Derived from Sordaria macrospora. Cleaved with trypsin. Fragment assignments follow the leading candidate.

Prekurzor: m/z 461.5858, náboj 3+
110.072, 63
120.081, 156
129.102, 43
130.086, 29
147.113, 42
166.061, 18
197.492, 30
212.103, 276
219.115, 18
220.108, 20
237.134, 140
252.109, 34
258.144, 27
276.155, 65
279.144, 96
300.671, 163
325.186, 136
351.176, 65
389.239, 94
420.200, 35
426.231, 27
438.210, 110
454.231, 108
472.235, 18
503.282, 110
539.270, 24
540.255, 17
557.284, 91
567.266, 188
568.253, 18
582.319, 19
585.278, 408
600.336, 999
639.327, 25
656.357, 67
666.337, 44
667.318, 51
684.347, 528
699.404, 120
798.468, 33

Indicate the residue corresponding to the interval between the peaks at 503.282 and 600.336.
Measured gap 97.054 versus residue mass 97.053: a match to proline (P).

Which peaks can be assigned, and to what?
m/z 147.113: y1
m/z 276.155: y2
m/z 389.239: y3
m/z 503.282: y4
m/z 600.336: y5
m/z 300.671: y5++
m/z 699.404: y6
m/z 798.468: y7
m/z 237.134: b2
m/z 351.176: b3
m/z 438.210: b4
m/z 585.278: b5
m/z 684.347: b6
m/z 129.102: y1-H2O
m/z 130.086: y1-NH3
m/z 258.144: y2-H2O
m/z 582.319: y5-H2O
m/z 420.200: b4-H2O
m/z 567.266: b5-H2O
m/z 568.253: b5-NH3
m/z 666.337: b6-H2O
m/z 667.318: b6-NH3
m/z 557.284: a5
m/z 212.103: internal PN
m/z 252.109: internal HN
m/z 325.186: internal PNI
m/z 454.231: internal PNIE
m/z 110.072: H immonium
m/z 120.081: F immonium

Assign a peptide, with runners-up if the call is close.
- VHNSFVVPNIEK	almost certain, 99%

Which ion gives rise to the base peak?
The ion y5 accounts for m/z 600.336: the last 5 residues (PNIEK), charge 1+.